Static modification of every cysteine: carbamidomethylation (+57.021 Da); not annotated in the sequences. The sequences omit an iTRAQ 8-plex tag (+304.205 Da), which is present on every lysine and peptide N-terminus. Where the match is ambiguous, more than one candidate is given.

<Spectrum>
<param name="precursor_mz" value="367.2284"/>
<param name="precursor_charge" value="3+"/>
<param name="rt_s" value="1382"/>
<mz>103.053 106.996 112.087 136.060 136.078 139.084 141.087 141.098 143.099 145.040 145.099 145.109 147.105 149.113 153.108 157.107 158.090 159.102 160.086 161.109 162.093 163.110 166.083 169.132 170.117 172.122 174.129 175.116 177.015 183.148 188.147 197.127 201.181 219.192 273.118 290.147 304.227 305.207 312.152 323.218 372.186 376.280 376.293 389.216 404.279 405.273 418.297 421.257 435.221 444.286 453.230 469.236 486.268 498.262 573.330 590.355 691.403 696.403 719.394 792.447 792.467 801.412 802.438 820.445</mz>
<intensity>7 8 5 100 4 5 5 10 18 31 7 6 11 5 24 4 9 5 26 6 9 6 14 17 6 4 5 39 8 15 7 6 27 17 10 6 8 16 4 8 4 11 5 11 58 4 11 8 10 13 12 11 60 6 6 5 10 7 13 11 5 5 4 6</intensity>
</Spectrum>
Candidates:
1) VPIPVDR 99%
Theoretical neutral mass: 1098.6704 Da | Precursor error: -6.4 ppm | Explained intensity: 29% | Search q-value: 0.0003 | Protein match: Glycerol-3-phosphate dehydrogenase, mitochondrial (Gpd2, Q64521) | Location: 716-722 | Observed mass: 1098.663 Da | Order not fixed by the main ion series: P2-I3
Fragment ions: y4 at 486.27 | b1 at 404.28 | y1 at 175.12 | y3 at 389.22 | y4-NH3 at 469.24 | a1 at 376.28 | y2-NH3 at 273.12 | y1-NH3 at 158.09 | y6 at 696.40 | y2 at 290.15 | imm R-NH3 at 112.09 | y1-H2O at 157.11 | y3-NH3 at 372.19

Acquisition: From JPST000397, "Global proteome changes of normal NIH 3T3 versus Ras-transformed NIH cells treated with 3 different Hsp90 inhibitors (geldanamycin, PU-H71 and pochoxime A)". The material is from Mus musculus. Peptides were generated by digestion with trypsin. Instrument for these spectra: TripleTOF 5600.